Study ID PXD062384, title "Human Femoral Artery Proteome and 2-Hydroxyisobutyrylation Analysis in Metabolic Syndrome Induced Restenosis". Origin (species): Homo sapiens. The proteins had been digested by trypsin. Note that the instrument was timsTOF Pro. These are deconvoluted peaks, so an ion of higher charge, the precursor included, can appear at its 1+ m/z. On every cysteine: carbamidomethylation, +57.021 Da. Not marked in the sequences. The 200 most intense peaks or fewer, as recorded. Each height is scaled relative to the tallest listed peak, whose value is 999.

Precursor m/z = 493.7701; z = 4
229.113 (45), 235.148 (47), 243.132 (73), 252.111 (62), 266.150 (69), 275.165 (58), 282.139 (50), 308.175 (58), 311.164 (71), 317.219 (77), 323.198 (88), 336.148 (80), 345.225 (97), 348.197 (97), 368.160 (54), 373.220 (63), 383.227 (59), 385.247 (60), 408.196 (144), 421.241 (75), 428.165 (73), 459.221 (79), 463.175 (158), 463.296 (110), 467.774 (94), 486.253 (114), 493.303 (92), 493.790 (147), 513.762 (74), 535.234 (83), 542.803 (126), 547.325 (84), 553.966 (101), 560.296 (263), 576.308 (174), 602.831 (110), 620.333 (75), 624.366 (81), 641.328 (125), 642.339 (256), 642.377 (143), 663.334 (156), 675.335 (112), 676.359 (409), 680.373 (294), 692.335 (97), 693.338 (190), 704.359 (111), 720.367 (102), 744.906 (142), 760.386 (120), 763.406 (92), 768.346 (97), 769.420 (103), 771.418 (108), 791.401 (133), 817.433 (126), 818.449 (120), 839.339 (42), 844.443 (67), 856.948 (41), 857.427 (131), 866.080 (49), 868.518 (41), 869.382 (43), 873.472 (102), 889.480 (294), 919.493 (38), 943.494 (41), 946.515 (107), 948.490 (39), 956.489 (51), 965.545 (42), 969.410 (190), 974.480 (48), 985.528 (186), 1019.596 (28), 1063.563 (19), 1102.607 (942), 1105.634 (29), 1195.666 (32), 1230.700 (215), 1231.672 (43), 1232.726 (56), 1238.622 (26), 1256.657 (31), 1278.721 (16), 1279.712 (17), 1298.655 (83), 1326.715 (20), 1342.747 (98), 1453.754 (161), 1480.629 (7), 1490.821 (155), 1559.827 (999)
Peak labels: 641.328 is y5; 769.420 is y6; 1102.607 is y9; 1230.700 is y10; 680.373 is y11^2+; 744.906 is y12^2+; 1559.827 is y13; 620.333 is y16^3+; 243.132 is b2; 542.803 is y9-H2O^2+; 771.418 is y13-H2O^2+; 856.948 is y15-NH3^2+
Call: LEAVAEEKPHVKPYFSK (confidence 0.99)
PTMs: none
Elemental formula: C92H142N22O26
Calculated mass: 1971.0466 Da
Bonds covered: 9 of 16
Organism: Homo sapiens
Neutral mass: 1971.051 Da